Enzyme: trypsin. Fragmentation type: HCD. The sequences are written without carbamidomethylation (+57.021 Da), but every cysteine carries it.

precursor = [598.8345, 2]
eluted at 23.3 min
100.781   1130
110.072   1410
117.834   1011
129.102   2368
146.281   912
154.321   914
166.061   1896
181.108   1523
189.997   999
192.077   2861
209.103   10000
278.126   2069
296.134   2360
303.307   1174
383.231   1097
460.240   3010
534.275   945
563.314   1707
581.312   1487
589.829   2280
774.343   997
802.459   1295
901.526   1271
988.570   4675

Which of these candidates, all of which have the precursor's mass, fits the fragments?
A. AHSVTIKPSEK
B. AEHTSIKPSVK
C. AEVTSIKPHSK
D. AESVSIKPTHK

AHSVTIKPSEK, listed as A. Per candidate, the matched b and y ions number 7 for A, 1 for B, 1 for C and 1 for D.

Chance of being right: 99%
Annotated peaks: 110.072 -> immonium H, 129.102 -> y1-H2O, 181.108 -> a2, 209.103 -> b2, 278.126 -> b3-H2O, 296.134 -> b3, 460.240 -> y4, 563.314 -> y10^2+, 589.829 -> prec-H2O^2+, 802.459 -> y7, 901.526 -> y8, 988.570 -> y9